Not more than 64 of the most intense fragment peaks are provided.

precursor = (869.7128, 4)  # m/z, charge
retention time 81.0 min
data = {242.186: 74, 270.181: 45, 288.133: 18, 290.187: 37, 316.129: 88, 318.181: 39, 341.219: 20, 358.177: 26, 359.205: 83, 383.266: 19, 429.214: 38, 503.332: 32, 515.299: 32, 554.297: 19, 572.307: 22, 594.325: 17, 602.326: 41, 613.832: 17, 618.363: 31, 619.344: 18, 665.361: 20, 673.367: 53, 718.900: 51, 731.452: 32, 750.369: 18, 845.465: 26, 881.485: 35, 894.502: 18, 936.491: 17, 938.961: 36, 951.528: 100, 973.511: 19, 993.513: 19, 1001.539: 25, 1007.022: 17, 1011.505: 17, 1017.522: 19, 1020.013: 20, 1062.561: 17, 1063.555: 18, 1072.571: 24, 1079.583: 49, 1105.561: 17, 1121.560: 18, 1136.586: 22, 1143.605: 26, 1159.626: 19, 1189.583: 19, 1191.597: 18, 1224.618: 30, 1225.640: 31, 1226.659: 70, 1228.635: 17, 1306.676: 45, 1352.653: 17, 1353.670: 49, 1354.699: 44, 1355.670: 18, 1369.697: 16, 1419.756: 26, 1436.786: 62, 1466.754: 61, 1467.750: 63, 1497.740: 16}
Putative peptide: WELLQQM(ox)NVGTRPINLEPIFQGYIDSLKR isolated at M+1
Match probability: 60%
Other contenders: WELLQQM(ox)NVGTRPIN(deam)LEPIFQGYIDSLKR (prob. 15%)
Neutral mass: 3474.822 Da (M+1 peak)
Fragment ions (best match): y4 at 503.332; y5 at 618.363; y6 at 731.452; y7 at 894.502; y8 at 951.528; y9 at 1079.583; y10 at 1226.659; y10²⁺ at 613.832; y12 at 1436.786; y12²⁺ at 718.900; b2 at 316.129; b3 at 429.214; b17²⁺ at 1020.013; y9-NH3 at 1062.561; y12-NH3 at 1419.756; b17-NH3²⁺ at 1011.505; a2 at 288.133; internal-INL at 341.219; y9-NH3+i at 1063.555

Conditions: Sample from Homo sapiens. Sample details: strain: THP-1; material: nuclear lysate; treatment: anti-QKI5 immunoprecipitation. Proteins were proteolysed with trypsin. Mass spectrometer: Q Exactive. Fragmentation method: HCD.